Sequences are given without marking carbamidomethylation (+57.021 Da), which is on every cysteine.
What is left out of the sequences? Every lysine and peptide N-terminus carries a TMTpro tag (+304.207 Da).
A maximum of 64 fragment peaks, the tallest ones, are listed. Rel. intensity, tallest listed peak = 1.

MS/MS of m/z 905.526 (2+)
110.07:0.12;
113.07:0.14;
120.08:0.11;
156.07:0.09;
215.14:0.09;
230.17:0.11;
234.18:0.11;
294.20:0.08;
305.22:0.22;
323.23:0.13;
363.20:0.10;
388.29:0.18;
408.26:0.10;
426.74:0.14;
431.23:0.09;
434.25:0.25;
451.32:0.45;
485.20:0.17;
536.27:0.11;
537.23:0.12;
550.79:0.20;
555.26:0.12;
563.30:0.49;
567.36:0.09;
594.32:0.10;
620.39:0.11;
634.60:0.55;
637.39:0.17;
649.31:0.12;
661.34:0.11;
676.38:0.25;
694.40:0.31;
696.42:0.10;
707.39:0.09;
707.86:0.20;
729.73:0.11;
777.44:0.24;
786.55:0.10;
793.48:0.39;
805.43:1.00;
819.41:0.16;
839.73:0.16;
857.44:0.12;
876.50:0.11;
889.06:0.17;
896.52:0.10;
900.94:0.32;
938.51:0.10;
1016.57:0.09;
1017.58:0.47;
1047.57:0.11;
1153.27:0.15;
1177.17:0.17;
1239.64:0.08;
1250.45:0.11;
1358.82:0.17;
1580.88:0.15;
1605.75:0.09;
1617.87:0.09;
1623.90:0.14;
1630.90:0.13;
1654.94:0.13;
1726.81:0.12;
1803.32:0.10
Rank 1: EELEVLVQDK 99%
Formula: C68[13C]14H138N14[15N]4O26
Calculated monoisotopic mass: 1809.0381 Da
Matched intensity: 35%
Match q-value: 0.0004
From protein: Dihydropyrimidinase-related protein 1 (CRMP1, Q14194)
Location: 150-159
Precursor neutral mass: 1809.037 Da
What each peak is:
805.43,b4
563.30,b2
1017.58,b6
451.32,y1
793.48,y4
694.40,y3
434.25,b1
676.38,b3
305.22,cleaved tag
896.52,precursor-H2O^2

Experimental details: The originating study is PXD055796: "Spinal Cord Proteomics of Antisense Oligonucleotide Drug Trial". This one is from Homo sapiens. Digestion enzyme: trypsin. Acquisition: HCD on Orbitrap Astral.